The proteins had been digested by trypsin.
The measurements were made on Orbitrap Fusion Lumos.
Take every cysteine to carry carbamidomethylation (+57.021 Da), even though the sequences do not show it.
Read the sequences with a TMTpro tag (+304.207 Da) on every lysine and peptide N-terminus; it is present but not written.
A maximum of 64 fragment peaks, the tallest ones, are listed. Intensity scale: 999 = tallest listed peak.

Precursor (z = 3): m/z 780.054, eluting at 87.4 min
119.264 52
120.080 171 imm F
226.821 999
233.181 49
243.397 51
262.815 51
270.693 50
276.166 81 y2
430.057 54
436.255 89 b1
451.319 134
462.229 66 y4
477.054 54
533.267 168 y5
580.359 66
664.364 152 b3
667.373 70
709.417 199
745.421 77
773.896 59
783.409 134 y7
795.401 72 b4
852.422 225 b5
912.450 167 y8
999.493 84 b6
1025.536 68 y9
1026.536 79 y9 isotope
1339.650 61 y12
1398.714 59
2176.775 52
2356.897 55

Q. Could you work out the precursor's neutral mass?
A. Take the m/z, subtract 1.00728, multiply what remains by 3, and you get 2337.140 Da.

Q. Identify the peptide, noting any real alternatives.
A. MLDMGFAQDIEHIAGETR (0.99)

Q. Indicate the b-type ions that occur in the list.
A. b1, b3, b4, b5 and b6.

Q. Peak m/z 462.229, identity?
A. m/z 462.229 is due to y4, that is, the last 4 residues (GETR), charge 1+.

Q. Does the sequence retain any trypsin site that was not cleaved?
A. Zero.